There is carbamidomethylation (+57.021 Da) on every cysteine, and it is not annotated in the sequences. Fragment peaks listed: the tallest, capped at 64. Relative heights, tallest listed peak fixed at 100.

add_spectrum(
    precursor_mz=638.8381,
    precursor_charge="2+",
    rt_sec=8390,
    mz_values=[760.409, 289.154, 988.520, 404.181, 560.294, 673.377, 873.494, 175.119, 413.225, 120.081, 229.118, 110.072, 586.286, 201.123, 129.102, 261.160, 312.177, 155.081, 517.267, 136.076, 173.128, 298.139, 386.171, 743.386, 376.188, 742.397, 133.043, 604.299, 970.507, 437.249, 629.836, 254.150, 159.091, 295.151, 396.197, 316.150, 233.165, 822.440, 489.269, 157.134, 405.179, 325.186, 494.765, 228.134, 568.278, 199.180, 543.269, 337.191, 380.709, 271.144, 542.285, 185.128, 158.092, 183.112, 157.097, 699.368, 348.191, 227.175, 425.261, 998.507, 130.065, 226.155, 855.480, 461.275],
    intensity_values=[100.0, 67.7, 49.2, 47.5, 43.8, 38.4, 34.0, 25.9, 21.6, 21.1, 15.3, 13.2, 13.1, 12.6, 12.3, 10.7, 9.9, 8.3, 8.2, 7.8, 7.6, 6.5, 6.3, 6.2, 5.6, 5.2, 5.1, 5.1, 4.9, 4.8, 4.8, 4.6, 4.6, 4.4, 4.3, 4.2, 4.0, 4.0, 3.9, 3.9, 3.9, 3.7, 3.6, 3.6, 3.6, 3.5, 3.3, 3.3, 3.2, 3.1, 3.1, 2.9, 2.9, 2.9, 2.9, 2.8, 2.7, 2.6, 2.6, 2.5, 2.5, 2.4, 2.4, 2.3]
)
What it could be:
#1 [+27.9949]-FLDLSLFTHR [probable, 85%]
PTMs: formylation on the N-terminus
Elemental formula: C60H89N15O16
Precursor error: +0.4 ppm
Explained intensity: 88%
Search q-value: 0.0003
From protein: Monocarboxylate transporter 1 (Slc16a1, P53986)
Neutral mass: 1275.662 Da
Order not fixed by the main ion series: F1-L2
Fragment annotation: y1 +R = 175.119, y2 +H = 312.177, y3 +T = 413.225, y4 +F = 560.294, y5 +L = 673.377, y5 2+ = 337.191, y6 +S = 760.409, y6 2+ = 380.709, y7 +L = 873.494, y7 2+ = 437.249, y8 +D = 988.520, y8 2+ = 494.765, b2 +[+27.9949]-FL = 289.154, b3 +D = 404.181, b4 +L = 517.267, b5 +S = 604.299, y1-NH3 = 158.092, y2-NH3 = 295.151, y3-NH3 = 396.197, y4-H2O = 542.285, y4-NH3 = 543.269, y6-H2O = 742.397, y6-NH3 = 743.386, y7-H2O = 855.480, y8-H2O = 970.507, b2-H2O = 271.144, b3-H2O = 386.171, b5-H2O = 586.286, b6-H2O = 699.368, a2 = 261.160, a3 = 376.188, a4 = 489.269, parent-H2O 2+ = 629.836, internal LS-CO = 173.128, internal LS-H2O = 183.112, internal LS = 201.123, internal LD = 229.118, internal DLS-H2O = 298.139, internal DLS = 316.150, internal SLF = 348.191, internal LSLF = 461.275, imm H = 110.072, imm F = 120.081

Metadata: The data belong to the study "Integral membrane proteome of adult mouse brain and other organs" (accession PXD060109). Taxon: Mus musculus. Sample conditions: genotype: wild type; material: heart; extract: integral membrane fraction (carbonate-extracted); time: adult. Protein cleavage by trypsin.